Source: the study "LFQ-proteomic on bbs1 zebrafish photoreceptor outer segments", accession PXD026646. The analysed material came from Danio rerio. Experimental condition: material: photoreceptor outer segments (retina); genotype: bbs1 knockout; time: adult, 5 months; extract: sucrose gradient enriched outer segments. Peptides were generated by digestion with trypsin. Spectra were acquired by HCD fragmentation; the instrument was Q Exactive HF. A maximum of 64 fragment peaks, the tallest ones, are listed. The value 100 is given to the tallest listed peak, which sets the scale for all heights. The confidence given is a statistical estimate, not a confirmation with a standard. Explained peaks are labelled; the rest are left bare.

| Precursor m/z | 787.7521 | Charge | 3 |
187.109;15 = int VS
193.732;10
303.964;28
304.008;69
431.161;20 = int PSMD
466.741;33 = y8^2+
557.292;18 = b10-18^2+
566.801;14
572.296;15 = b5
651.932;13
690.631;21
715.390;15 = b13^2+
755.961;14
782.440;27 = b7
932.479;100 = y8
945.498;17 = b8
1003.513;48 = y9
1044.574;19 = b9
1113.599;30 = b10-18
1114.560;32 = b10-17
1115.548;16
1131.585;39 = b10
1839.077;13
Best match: KTDLNPIYVSVQAPSMDILEK 90%
Mods: none | Calculated monoisotopic mass: 2360.2297 Da | Error: +2.0 ppm | Bonds covered: 7 of 20 | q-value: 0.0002 | Source protein: Guanylate kinase (guk1a, A0A2R8RJH6) | Protein positions: 124-144 | Precursor neutral mass: 2360.234 Da | Residues whose order the peaks leave open: K1-N5, P6-I7, V11-Q12, P14-K21